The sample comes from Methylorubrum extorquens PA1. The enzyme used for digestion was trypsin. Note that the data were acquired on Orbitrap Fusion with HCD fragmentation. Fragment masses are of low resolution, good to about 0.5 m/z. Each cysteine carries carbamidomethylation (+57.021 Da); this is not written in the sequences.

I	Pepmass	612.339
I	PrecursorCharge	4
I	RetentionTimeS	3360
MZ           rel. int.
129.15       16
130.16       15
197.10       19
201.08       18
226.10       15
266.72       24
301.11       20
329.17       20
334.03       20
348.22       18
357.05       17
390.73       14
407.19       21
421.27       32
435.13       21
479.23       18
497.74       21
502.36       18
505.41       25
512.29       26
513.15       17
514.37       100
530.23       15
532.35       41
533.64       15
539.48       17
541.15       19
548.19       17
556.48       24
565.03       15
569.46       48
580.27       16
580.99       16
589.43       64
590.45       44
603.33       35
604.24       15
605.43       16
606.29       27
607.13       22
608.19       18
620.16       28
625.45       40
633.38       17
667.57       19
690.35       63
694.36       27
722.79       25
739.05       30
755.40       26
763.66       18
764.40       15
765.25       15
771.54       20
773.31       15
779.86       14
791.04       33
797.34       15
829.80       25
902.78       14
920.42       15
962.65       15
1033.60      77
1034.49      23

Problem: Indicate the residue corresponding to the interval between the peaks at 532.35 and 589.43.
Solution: The gap equals 57.08 and corresponds to glycine (G), which has a residue mass of 57.02.

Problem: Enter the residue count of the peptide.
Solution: 26 residues in total.

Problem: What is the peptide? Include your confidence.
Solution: EIVHAGALELPKGGATLVTGPSGSGK [firm]

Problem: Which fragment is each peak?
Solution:
mz,ion
1033.60,b10+
589.43,y7+
690.35,y8+
532.35,y6+
722.79,b15++
829.80,b17++
1034.49,b10+ M+1
435.13,y5+
479.23,b4+
348.22,y4+
502.36,y11++
129.15,y1-H2O+
920.42,b9+ or y20++

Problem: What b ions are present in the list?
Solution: b4, b10, b15 and b17.

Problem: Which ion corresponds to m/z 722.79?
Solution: What appears at m/z 722.79 is b15++, namely the first 15 residues (EIVHAGALELPKGGA), charge 2+.